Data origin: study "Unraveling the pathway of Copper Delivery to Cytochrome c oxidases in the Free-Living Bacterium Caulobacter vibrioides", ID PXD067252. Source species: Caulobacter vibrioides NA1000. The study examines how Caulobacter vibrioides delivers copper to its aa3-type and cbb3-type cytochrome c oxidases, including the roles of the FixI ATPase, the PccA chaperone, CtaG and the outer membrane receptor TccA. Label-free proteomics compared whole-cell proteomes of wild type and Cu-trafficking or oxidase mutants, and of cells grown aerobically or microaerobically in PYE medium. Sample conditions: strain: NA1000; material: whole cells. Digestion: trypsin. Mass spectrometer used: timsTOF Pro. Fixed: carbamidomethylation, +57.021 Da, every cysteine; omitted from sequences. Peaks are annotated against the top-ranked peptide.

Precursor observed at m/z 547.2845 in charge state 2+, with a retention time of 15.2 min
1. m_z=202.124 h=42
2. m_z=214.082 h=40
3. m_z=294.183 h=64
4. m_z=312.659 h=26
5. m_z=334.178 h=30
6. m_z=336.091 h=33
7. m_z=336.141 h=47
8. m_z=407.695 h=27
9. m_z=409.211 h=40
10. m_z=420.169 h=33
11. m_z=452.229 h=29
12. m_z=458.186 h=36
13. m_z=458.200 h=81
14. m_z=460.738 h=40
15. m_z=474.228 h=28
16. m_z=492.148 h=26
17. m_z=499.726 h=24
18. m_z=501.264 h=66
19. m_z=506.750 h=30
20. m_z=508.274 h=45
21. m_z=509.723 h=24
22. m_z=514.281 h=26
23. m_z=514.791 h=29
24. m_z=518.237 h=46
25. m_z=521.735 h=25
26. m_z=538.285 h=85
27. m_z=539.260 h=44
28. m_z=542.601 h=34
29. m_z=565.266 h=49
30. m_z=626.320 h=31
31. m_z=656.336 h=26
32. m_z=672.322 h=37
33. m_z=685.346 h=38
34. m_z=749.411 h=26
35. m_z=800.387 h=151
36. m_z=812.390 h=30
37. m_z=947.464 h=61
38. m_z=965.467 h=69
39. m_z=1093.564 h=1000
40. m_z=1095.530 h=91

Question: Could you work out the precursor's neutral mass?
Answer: 1092.554 Da, obtained as 2 × (m/z − 1.00728).

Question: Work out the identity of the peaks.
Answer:
y2	294.183
b6-H2O++	334.178
y3	409.211
b4	458.200
b8++	474.228
y4	508.274
precursor-H2O++	538.285
b7	800.387
b8	947.464
precursor	1093.564

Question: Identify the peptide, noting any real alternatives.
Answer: {"RDADKVDFK": "99%"}